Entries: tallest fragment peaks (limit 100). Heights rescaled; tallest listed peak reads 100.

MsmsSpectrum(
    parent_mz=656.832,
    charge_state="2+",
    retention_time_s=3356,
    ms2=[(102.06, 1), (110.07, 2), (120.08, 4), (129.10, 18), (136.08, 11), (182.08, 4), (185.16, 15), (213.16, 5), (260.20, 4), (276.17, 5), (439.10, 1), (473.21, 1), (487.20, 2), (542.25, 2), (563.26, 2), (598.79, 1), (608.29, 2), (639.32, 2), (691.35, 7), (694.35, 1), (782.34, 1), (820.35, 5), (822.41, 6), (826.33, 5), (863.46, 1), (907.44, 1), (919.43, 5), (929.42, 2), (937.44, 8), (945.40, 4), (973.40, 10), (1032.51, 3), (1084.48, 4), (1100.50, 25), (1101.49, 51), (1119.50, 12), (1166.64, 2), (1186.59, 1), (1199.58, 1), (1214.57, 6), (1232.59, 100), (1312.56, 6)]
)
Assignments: y(1) (182.08), y(5) (694.35), y(6) (822.41), y(7) (937.44), y(8) (1100.50), y(9) (1199.58), b(2) (213.16), b(8) (1032.51), y(7)-H2O (919.43), a(2) (185.16), immonium E (102.06), immonium Y (136.08)
Sequence: LVYDQQREVY
Chance of being right: 99%
Also possible: none close
Matched intensity: 24%; Backbone bonds with an ion: 7 of 9; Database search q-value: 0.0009; Observed mass: 1311.649 Da; Order taken from the database: Q6-E8

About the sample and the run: Biological source: Homo sapiens. Recorded for this sample: extract: MHC class I immunoprecipitated peptides. Data were acquired on peptides that had not been treated with a protease. The instrument used was orbitrap.